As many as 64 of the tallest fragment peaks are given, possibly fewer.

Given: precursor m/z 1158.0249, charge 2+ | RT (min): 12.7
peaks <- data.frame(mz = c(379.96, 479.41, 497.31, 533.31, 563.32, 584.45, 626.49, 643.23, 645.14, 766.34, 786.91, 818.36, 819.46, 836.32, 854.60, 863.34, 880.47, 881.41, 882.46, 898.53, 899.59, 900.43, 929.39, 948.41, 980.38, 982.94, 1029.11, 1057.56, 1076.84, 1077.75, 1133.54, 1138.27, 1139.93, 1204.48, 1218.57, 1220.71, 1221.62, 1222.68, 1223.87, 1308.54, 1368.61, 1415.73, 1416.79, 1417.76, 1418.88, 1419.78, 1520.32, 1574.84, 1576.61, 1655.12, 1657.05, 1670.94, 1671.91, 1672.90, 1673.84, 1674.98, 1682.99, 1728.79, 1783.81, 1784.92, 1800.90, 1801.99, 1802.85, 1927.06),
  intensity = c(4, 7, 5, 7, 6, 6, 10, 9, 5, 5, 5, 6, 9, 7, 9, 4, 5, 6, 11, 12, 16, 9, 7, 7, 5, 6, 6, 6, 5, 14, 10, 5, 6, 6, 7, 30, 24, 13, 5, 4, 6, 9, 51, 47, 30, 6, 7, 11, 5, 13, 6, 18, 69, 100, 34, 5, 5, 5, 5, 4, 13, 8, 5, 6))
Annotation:
y15: 1671.91
y12: 1416.79
y12+i: 1417.76
y10: 1220.71
y10+i: 1221.62
b9: 899.59
b11-18: 1077.75
y16: 1800.90
y14: 1574.84
b9-17: 882.46
b6-18: 626.49
y9: 1133.54
b9+i: 900.43
y16+i: 1801.99
b9-18: 881.41
y7: 818.36
b5-18: 497.31
Best hit: EQASVQ[Deamidated]PGTPVSWENNAENQ[Deamidated]K
Match confidence: 25%
Not ruled out: EQASVQ[Deamidated]PGTPVSWENNAEN[Deamidated]QK (20%); EQASVQ[Deamidated]PGTPVSWEN[Deamidated]NAENQK (15%); EQASVQ[Deamidated]PGTPVSWENN[Deamidated]AENQK (15%)
Positional isomers that this scan does not fully resolve.

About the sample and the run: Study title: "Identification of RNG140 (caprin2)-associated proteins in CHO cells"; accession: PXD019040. Sample origin: Rattus norvegicus. The sample: strain: CHO; material: cells; genotype: stable expression of RNG140-GFP; treatment: anti-GFP immunoprecipitation; extract: immunoprecipitate, in-gel trypsin digest. Digestion was done with trypsin. What were the spectra measured on? LTQ Orbitrap Elite. Fragments were measured at unit resolution, so match them within 0.5 m/z.